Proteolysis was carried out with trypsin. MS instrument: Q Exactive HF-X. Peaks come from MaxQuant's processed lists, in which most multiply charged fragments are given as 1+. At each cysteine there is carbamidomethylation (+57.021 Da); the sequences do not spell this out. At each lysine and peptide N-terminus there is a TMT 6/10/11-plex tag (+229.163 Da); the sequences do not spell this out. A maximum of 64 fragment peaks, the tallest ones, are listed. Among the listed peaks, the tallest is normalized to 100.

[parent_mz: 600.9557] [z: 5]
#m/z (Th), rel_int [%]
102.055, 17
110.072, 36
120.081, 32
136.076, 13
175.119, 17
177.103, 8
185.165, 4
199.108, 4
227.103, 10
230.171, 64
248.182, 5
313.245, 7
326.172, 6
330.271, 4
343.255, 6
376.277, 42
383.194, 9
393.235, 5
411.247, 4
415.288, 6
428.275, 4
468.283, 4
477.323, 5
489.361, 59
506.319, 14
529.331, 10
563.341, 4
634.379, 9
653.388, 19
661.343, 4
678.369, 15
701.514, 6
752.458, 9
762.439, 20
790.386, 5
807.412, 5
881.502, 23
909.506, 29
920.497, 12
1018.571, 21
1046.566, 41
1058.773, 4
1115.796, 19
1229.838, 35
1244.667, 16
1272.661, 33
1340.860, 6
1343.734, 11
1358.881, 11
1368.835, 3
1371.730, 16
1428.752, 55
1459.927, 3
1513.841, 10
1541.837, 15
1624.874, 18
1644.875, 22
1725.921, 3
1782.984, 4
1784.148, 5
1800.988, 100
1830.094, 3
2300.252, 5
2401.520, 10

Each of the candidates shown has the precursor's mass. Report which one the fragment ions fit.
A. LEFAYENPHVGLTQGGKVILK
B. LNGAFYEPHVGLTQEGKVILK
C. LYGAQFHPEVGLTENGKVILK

The answer is C. Matched b and y ions by option: 7 for A, 7 for B and 20 for C.

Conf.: 0.99
Labelled peaks: 376.277 y1 | 489.361 y2 | 701.514 y4 | 1058.773 y5 | 1115.796 y6 | 1229.838 y7 | 1358.881 y8 | 1459.927 y9 | 343.255 b1 | 506.319 b2 | 563.341 b3 | 634.379 b4 | 762.439 b5 | 909.506 b6 | 1046.566 b7 | 1272.661 b9 | 1371.730 b10 | 1428.752 b11 | 1541.837 b12 | 2300.252 b17 | 1340.860 y8-H2O | 1624.874 b13-H2O | 1018.571 a7 | 1244.667 a9 | 1343.734 a10 | 1513.841 a12 | 199.108 int. PE-CO | 227.103 int. PE | 326.172 int. PEV | 383.194 int. PEVG | 415.288 int. GK | 529.331 int. NGK | 102.055 imm. E | 110.072 imm. H | 120.081 imm. F | 136.076 imm. Y | 230.171 intact tag